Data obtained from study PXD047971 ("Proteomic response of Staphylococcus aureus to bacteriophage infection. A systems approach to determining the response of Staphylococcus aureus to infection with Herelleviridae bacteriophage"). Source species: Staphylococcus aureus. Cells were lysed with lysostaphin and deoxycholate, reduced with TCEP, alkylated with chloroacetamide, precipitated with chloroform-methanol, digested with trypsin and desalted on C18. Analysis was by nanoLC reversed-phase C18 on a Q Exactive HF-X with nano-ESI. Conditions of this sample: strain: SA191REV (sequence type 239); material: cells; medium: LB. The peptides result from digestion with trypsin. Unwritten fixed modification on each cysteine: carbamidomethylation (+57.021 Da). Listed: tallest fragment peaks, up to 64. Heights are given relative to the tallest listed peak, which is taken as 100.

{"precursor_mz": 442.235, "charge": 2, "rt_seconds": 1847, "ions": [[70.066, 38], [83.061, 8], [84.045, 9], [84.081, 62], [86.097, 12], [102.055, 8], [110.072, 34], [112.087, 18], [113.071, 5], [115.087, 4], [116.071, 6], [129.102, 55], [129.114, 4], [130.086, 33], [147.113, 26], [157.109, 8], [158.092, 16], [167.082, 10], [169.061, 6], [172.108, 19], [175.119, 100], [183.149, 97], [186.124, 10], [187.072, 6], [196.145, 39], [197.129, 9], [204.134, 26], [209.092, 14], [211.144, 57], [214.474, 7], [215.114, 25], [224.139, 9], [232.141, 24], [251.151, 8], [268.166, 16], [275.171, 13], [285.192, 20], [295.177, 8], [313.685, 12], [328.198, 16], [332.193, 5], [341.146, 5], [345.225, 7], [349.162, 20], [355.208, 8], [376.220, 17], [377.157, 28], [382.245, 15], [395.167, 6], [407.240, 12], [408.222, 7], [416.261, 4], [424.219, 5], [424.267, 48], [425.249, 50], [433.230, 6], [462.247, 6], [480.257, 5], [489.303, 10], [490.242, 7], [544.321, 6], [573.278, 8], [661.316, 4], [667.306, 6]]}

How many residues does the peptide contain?
The peptide has 9 residues.

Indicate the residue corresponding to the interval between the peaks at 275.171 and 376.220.
The two peaks differ by 101.049; this matches threonine (T), residue mass 101.048.

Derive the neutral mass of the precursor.
882.455 Da, i.e. (m/z − 1.00728) × 2.

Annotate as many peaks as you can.
147.11  y1
204.13  y2
275.17  y3
376.22  y4
489.30  y5
313.69  y6++
187.07  b2
395.17  b4
129.10  y1-H2O
130.09  y1-NH3
186.12  y2-H2O
169.06  b2-H2O
377.16  b4-H2O
490.24  b5-H2O
102.06  a1
433.23  parent-H2O++
84.05  E-H2O immonium
84.08  K-NH3 immonium
86.10  L/I immonium
110.07  H immonium

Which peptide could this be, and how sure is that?
- EGAHLTAGK [0.99]

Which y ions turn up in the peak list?
y1, y2, y3, y4, y5 and y6.

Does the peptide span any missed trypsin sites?
Missed cleavages: none.